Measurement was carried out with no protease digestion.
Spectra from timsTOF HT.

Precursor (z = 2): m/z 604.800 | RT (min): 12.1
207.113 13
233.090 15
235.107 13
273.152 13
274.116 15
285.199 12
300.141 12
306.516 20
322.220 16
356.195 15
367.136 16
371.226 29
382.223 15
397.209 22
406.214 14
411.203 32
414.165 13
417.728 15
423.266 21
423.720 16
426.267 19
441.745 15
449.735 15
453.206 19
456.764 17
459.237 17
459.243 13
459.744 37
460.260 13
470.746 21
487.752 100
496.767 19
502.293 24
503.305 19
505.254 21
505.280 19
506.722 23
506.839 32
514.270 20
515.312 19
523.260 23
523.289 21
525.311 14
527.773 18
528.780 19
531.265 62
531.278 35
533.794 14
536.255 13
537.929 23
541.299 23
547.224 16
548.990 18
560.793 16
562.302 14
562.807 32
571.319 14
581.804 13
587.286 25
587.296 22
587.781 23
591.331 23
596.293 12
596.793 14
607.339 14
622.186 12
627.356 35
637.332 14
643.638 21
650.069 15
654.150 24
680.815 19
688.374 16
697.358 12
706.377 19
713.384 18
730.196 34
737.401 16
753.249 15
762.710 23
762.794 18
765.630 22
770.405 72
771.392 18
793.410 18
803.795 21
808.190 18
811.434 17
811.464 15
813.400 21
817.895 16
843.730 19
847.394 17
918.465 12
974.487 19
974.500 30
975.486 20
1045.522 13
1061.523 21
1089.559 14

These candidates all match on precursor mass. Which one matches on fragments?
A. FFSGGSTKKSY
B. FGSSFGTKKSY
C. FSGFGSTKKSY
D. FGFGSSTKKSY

C, sequence FSGFGSTKKSY.

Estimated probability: 99%
Labelled peaks: 487.752 -> y9^2+, 770.405 -> y7, 531.265 -> y10^2+, 974.500 -> y9, 397.209 -> y3, 505.254 -> b10-H2O^2+, 1061.523 -> y10, 470.746 -> b9^2+, 514.270 -> b10^2+, 713.384 -> y6, 274.116 -> b3-H2O, 596.793 -> precursor-NH3^2+ 13C, 525.311 -> y4, 207.113 -> a2, 235.107 -> b2, 459.243 -> y8^2+, 596.293 -> precursor-NH3^2+